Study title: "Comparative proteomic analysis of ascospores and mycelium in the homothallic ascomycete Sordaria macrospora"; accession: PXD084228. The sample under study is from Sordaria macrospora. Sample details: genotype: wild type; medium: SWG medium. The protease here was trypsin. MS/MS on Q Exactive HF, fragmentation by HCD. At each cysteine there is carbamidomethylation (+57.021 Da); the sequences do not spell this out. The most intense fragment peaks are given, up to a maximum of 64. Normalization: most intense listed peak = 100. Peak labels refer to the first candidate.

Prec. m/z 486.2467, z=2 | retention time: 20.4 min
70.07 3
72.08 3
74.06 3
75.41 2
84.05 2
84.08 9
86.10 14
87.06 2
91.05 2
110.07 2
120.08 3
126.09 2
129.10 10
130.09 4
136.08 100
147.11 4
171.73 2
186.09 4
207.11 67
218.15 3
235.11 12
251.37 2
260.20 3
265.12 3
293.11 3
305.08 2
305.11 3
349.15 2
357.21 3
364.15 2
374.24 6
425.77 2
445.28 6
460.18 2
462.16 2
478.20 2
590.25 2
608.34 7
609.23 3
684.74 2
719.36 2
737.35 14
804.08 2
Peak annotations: {"y1": 147.11, "y2": 260.20, "y3": 374.24, "y4": 445.28, "y5": 608.34, "b2": 235.11, "b3": 364.15, "y1-H2O": 129.10, "y1-NH3": 130.09, "y3-NH3": 357.21, "a2": 207.11, "internal-AN": 186.09, "internal-YE-CO": 265.12, "internal-YE": 293.11, "internal-YAN": 349.15, "E-H2O immonium": 84.05, "K-NH3 immonium": 84.08, "L/I immonium": 86.10, "N immonium": 87.06, "Y immonium": 136.08}
Peptide: AYEYANLK (confidence 99%)
Modifications: none
Monoisotopic mass: 970.4760 Da
Error: +2.9 ppm
Intensity explained: 81%
Observed mass: 970.479 Da
Residues whose order the peaks leave open: A1-Y2